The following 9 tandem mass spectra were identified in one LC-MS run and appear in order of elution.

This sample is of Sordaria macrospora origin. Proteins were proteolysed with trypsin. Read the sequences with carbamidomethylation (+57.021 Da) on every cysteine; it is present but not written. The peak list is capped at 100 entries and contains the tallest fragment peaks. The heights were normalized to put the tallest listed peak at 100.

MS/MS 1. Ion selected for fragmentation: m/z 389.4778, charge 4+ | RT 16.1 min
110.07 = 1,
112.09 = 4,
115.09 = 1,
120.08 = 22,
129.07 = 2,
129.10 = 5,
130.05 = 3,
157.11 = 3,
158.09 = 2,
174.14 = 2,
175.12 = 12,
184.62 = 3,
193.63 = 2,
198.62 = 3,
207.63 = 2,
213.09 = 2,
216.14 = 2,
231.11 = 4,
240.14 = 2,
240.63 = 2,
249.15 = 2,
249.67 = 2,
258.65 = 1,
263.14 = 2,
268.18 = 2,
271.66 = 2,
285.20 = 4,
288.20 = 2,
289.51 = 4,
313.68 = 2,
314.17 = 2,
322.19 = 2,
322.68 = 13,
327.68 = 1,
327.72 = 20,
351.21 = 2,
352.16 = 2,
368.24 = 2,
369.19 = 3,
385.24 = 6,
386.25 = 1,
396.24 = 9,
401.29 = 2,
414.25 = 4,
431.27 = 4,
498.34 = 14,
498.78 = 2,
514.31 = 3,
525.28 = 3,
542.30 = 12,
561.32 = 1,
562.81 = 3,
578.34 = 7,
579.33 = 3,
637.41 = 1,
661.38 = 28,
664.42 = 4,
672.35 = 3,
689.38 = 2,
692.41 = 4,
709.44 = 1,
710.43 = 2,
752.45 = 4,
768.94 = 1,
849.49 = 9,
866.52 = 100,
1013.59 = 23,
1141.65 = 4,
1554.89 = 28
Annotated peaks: 175.12 y1 +R; 288.20 y2 +I; 401.29 y3 +L; 498.34 y4 +P; 249.67 y4++; 327.72 y5++ +R; 385.24 y6++ +D; 866.52 y7 +P; 289.51 y7+++; 1013.59 y8 +F; 1141.65 y9 +Q; 285.20 b2 +RK; 414.25 b3 +E; 207.63 b3++; 542.30 b4 +Q; 271.66 b4++; 689.38 b5 +F; 157.11 y1-H2O; 158.09 y1-NH3; 637.41 y5-NH3; 752.45 y6-NH3; 849.49 y7-NH3; 498.78 y8-NH3++; 562.81 y9-NH3++; 268.18 b2-NH3; 396.24 b3-H2O; 198.62 b3-H2O++; 525.28 b4-NH3; 263.14 b4-NH3++; 672.35 b5-NH3; 386.25 a3; 514.31 a4; 661.38 a5; 1554.89 precursor; 213.09 int. PD; 369.19 int. PDR; 579.33 int. PDRPL; 692.41 int. PDRPLI; 112.09 imm R-NH3; 120.08 imm F
Best match: RKEQFPDRPLIR
P(correct): 0.99
Mods: none; Explained intensity: 82%; Backbone bonds with an ion: 10 of 11; Organism: Sordaria macrospora; Precursor neutral mass: 1553.882 Da

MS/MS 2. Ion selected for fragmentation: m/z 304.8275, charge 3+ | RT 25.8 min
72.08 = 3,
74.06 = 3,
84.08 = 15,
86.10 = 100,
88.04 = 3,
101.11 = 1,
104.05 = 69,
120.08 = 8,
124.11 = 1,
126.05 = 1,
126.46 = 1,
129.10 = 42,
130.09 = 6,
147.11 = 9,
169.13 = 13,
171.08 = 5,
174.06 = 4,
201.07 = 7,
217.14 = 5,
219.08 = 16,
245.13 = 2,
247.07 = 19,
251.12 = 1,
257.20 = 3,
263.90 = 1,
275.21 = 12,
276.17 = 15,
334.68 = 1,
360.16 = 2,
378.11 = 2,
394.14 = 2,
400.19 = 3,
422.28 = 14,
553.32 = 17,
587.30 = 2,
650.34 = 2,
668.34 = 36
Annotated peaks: 147.11 y1 +K; 74.06 y1++; 275.21 y2 +K; 422.28 y3 +F; 553.32 y4 +M; 668.34 y5 +D; 334.68 y5++; 400.19 y6++ +M; 245.13 b2 +LM; 360.16 b3 +D; 129.10 y1-H2O; 130.09 y1-NH3; 257.20 y2-H2O; 650.34 y5-H2O; 217.14 a2; 219.08 int. MD-CO; 247.07 int. MD; 276.17 int. FK; 378.11 int. MDM; 394.14 int. DMF; 84.08 imm K-NH3; 86.10 imm L/I; 88.04 imm D; 101.11 imm K; 104.05 imm M; 120.08 imm F
Best match: LMDMFKK
P(correct): 0.99
Mods: none; Explained intensity: 91%; Backbone bonds with an ion: 6 of 6; Organism: Sordaria macrospora; Precursor neutral mass: 911.461 Da

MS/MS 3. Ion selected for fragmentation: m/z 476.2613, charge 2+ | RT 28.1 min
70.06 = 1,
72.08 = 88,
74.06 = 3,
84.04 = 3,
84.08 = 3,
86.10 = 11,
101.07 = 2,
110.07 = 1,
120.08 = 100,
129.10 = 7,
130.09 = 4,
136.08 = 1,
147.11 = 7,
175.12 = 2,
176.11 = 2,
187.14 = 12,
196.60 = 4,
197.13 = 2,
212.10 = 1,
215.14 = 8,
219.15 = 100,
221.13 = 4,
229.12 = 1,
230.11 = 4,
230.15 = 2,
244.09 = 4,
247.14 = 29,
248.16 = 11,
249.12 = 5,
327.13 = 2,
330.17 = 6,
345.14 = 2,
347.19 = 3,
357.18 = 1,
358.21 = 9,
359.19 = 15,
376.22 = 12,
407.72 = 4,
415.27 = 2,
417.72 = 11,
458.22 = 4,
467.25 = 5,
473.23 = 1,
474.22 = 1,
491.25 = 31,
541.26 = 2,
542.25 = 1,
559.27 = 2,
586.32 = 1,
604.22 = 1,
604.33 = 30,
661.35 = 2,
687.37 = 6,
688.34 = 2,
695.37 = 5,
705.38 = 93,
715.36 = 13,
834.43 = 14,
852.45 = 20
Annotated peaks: 147.11 y1 +K; 248.16 y2 +T; 376.22 y3 +Q; 491.25 y4 +D; 604.33 y5 +L; 705.38 y6 +T; 852.45 y7 +F; 247.14 b2 +VF; 129.10 y1-H2O; 130.09 y1-NH3; 230.15 y2-H2O; 358.21 y3-H2O; 359.19 y3-NH3; 473.23 y4-H2O; 474.22 y4-NH3; 586.32 y5-H2O; 687.37 y6-H2O; 834.43 y7-H2O; 417.72 y7-H2O++; 219.15 a2; 467.25 precursor-H2O++; 187.14 int. TL-CO; 197.13 int. TL-H2O; 212.10 int. QT-H2O; 215.14 int. TL; 221.13 int. FT-CO; 229.12 int. LD; 230.11 int. QT; 244.09 int. DQ; 249.12 int. FT; 327.13 int. DQT-H2O; 345.14 int. DQT; 357.18 int. LDQ; 458.22 int. TLDQ; 72.08 imm V; 74.06 imm T; 84.04 imm Q-NH3; 84.08 imm K-NH3; 86.10 imm L/I; 101.07 imm Q; 120.08 imm F
Best match: VFTLDQTK
P(correct): 0.99
Mods: none; Explained intensity: 93%; Backbone bonds with an ion: 7 of 7; Organism: Sordaria macrospora; Precursor neutral mass: 950.508 Da

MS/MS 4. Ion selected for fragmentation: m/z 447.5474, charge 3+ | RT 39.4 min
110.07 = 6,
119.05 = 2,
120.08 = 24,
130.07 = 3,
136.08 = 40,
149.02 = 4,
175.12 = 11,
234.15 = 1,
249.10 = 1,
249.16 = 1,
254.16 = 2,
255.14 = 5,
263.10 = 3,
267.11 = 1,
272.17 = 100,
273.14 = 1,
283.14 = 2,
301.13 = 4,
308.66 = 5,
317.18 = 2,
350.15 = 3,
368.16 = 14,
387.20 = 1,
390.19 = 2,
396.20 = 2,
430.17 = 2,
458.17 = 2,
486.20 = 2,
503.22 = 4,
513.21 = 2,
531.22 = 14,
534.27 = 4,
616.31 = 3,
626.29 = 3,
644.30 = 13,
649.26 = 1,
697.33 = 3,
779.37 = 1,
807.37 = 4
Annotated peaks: 175.12 y1 +R; 272.17 y2 +P; 387.20 y3 +D; 534.27 y4 +F; 697.33 y5 +Y; 368.16 b3 +TEH; 531.22 b4 +Y; 644.30 b5 +L; 807.37 b6 +Y; 254.16 y2-H2O; 255.14 y2-NH3; 350.15 b3-H2O; 513.21 b4-H2O; 626.29 b5-H2O; 503.22 a4; 616.31 a5; 779.37 a6; 249.10 int. EH-H2O; 263.10 int. FD; 267.11 int. EH; 273.14 int. HY-CO; 301.13 int. HY; 430.17 int. EHY; 110.07 imm H; 120.08 imm F; 136.08 imm Y
Best match: TEHYLYFDPR
P(correct): 0.99
Mods: none; Explained intensity: 91%; Backbone bonds with an ion: 7 of 9; Organism: Sordaria macrospora; Precursor neutral mass: 1339.620 Da

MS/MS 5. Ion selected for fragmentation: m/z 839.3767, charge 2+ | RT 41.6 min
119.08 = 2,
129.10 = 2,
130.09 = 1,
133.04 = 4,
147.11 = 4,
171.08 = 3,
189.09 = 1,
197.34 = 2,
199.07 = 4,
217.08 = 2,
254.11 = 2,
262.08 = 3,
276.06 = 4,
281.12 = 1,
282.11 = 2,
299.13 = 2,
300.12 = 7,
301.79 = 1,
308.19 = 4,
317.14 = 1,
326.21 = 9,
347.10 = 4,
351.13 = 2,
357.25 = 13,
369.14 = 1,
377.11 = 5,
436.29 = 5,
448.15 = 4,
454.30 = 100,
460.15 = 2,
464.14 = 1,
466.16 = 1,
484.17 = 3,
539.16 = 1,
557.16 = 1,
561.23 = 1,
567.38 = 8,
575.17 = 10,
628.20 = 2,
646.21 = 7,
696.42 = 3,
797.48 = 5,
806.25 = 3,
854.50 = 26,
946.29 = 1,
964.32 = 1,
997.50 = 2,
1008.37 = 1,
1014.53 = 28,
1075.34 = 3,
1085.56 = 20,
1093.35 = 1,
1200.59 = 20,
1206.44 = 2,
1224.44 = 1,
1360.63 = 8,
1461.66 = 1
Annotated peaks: 147.11 y1 +K; 357.25 y3 +PL; 454.30 y4 +P; 567.38 y5 +L; 696.42 y6 +E; 797.48 y7 +T; 854.50 y8 +G; 1014.53 y9 +C; 1085.56 y10 +A; 1200.59 y11 +D; 1360.63 y12 +C; 1461.66 y13 +T; 217.08 b2 +ES; 1224.44 b11; 129.10 y1-H2O; 130.09 y1-NH3; 436.29 y4-H2O; 997.50 y9-NH3; 199.07 b2-H2O; 300.12 b3-H2O; 460.15 b4-H2O; 575.17 b5-H2O; 646.21 b6-H2O; 806.25 b7-H2O; 1093.35 b10-H2O; 1206.44 b11-H2O; 189.09 a2; 262.08 int. TC; 276.06 int. CD; 308.19 int. LPP; 347.10 int. CDA; 377.11 int. TCD; 448.15 int. TCDA; 464.14 int. STCD; 133.04 imm C(cam)
Best match: ESTCDACGTELPPLK
P(correct): 0.99
Mods: only the fixed ones; Explained intensity: 87%; Backbone bonds with an ion: 12 of 14; Organism: Sordaria macrospora; Precursor neutral mass: 1676.739 Da

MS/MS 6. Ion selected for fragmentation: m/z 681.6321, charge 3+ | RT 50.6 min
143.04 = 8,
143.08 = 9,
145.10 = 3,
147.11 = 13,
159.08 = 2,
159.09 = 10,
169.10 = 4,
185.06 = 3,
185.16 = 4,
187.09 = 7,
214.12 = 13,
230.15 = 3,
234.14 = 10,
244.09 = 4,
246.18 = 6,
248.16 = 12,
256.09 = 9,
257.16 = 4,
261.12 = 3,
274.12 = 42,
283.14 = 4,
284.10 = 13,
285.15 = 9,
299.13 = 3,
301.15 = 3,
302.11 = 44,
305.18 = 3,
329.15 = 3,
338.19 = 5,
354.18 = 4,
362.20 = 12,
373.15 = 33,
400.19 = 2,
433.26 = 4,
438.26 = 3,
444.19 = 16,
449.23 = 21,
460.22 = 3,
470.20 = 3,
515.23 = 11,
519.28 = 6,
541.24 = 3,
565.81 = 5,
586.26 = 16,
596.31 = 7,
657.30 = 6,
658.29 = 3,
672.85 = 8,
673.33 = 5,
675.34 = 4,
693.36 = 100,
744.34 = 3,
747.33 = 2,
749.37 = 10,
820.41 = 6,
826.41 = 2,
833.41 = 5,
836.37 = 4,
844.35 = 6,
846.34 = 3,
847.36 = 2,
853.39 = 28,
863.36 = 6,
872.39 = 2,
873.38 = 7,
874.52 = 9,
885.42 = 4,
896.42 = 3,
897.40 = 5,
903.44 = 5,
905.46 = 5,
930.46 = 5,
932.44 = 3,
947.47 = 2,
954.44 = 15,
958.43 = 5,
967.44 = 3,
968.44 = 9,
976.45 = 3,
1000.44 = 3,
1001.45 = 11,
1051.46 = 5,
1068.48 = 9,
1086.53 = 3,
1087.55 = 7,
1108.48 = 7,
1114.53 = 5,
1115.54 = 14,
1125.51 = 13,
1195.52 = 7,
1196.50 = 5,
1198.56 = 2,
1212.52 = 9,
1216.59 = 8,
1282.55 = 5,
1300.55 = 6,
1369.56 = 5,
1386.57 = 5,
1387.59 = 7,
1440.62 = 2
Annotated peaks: 147.11 y1 +K; 234.14 y2 +S; 305.18 y3 +A; 362.20 y4 +G; 449.23 y5 +S; 596.31 y6 +F; 693.36 y7 +P; 853.39 y8 +C; 954.44 y9 +T; 1068.48 y10 +N; 1125.51 y11 +G; 302.11 b2 +DW; 373.15 b3 +A; 444.19 b4 +A; 515.23 b5 +A; 586.26 b6 +A; 657.30 b7 +A; 744.34 b8 +S; 675.34 y7-H2O; 836.37 y8-NH3; 1051.46 y10-NH3; 1108.48 y11-NH3; 1282.55 y13-NH3; 1369.56 y14-NH3; 1440.62 y15-NH3; 284.10 b2-H2O; 274.12 a2; 143.08 int. AA; 159.08 int. AS; 214.12 int. AAA; 285.15 int. AAAA; 301.15 int. AAAS; 460.22 int. PFSGA; 159.09 imm W
Best match: DWAAAAASSSGNTCPFSGASK
P(correct): 0.99
Mods: only the fixed ones; Explained intensity: 60%; Backbone bonds with an ion: 18 of 20; Organism: Sordaria macrospora; Precursor neutral mass: 2041.874 Da

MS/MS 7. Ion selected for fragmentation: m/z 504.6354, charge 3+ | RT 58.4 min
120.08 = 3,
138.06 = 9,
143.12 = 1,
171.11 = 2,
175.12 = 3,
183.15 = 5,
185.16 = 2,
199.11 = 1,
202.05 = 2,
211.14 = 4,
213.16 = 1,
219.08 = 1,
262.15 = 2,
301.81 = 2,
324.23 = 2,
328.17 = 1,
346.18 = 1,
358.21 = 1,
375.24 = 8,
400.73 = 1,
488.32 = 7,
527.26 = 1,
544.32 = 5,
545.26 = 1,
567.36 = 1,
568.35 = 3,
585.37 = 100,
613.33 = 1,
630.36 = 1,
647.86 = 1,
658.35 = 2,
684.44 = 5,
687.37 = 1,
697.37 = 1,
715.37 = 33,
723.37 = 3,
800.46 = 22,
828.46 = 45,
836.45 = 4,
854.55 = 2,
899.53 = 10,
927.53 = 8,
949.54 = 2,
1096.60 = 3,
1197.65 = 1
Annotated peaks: 175.12 y1 +R; 262.15 y2 +S; 375.24 y3 +L; 488.32 y4 +L; 585.37 y5 +P; 684.44 y6 +V; 854.55 y8 +GL; 545.26 b5; 658.35 b6 +L; 715.37 b7 +G; 828.46 b8 +L; 927.53 b9 +V; 358.21 y3-NH3; 567.36 y5-H2O; 568.35 y5-NH3; 527.26 b5-H2O; 630.36 a6; 800.46 a8; 899.53 a9; 143.12 int. LG-CO; 171.11 int. LG; 183.15 int. PL-CO; 185.16 int. LV-CO; 211.14 int. PL; 213.16 int. LV; 324.23 int. PLL
Best match: ARESTLGLVPLLSR
P(correct): 0.99
Mods: none; Explained intensity: 86%; Backbone bonds with an ion: 9 of 13; Organism: Sordaria macrospora; Precursor neutral mass: 1510.884 Da
Apparently also in the isolation window: AM(ox)PTFIIFKDGEK (3+), giving 219.08 b2; 723.37 y6; 836.45 y7; 1096.60 y9; 1197.65 y10

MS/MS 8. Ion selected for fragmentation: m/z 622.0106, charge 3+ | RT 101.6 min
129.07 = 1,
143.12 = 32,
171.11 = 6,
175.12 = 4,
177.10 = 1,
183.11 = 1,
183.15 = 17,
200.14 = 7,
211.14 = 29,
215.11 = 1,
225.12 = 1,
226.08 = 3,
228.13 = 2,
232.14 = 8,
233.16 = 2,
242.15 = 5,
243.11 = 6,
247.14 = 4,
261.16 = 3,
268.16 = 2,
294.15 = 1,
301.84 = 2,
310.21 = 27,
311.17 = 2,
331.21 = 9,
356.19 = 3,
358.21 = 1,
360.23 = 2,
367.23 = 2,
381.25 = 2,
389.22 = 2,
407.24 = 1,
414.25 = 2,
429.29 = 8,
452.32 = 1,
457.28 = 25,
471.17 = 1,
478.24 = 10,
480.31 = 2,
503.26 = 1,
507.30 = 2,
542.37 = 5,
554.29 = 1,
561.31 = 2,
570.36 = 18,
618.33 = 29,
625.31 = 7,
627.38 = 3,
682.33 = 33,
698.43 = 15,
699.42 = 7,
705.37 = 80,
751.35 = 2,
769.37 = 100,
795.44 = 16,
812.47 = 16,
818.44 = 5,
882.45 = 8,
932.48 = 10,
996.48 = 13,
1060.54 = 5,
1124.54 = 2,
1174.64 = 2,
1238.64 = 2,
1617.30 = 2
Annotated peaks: 175.12 y1 +R; 232.14 y2 +G; 331.21 y3 +V; 478.24 y4 +M(ox); 625.31 y5 +F; 682.33 y6 +G; 769.37 y7 +S; 882.45 y8 +I; 996.48 y9 +N; 1124.54 y10 +Q; 171.11 b2 +GI; 268.16 b3 +P; 381.25 b4 +L; 480.31 b5 +V; 627.38 b6 +F; 215.11 y2-NH3; 414.25 y4-CH4SO; 561.31 y5-CH4SO; 618.33 y6-CH4SO; 705.37 y7-CH4SO; 751.35 y7-H2O; 143.12 a2; 452.32 a5; 310.21 int. PLV; 356.19 int. LQN; 360.23 int. LVF; 389.22 int. FLQ; 457.28 int. PLVF; 503.26 int. FLQN; 570.36 int. PLVFL
Best match: GIPLVFLQNISGFM(ox)VGR
P(correct): 0.99
Mods: oxidation on M14; Explained intensity: 70%; Backbone bonds with an ion: 15 of 16; Organism: Sordaria macrospora; Precursor neutral mass: 1863.010 Da

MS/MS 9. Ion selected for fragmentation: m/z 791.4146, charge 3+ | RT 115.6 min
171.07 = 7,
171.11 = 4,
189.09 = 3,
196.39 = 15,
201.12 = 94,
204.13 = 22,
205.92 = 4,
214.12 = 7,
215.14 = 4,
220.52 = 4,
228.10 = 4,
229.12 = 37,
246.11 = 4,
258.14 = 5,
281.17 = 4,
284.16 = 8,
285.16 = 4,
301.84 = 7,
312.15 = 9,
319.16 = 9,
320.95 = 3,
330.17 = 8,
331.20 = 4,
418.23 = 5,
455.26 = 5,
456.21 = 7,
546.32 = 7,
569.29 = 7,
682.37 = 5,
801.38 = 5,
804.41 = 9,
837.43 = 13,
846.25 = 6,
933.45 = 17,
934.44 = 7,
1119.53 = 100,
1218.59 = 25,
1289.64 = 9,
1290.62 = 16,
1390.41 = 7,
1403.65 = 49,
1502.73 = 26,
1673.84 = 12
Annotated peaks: 204.13 y2 +GK; 319.16 y3 +D; 418.23 y4 +V; 546.32 y5 +K; 804.41 y7 +EE; 933.45 y8 +E; 1119.53 y9 +W; 1218.59 y10 +V; 1289.64 y11 +A; 1403.65 y12 +N; 1502.73 y13 +V; 229.12 b2 +DL; 330.17 b3 +T; 312.15 b3-H2O; 456.21 b5-H2O; 569.29 b6-H2O; 682.37 b7-H2O; 201.12 a2; 171.11 int. GL; 189.09 int. TS; 214.12 int. VN; 215.14 int. LT; 228.10 int. TSG-H2O; 246.11 int. TSG; 258.14 int. EK; 285.16 int. VNA
Best match: DLTSGLLGLVNAVWEEEKVDGK
P(correct): 0.99
Mods: none; Explained intensity: 79%; Backbone bonds with an ion: 13 of 21; Organism: Sordaria macrospora; Precursor neutral mass: 2371.222 Da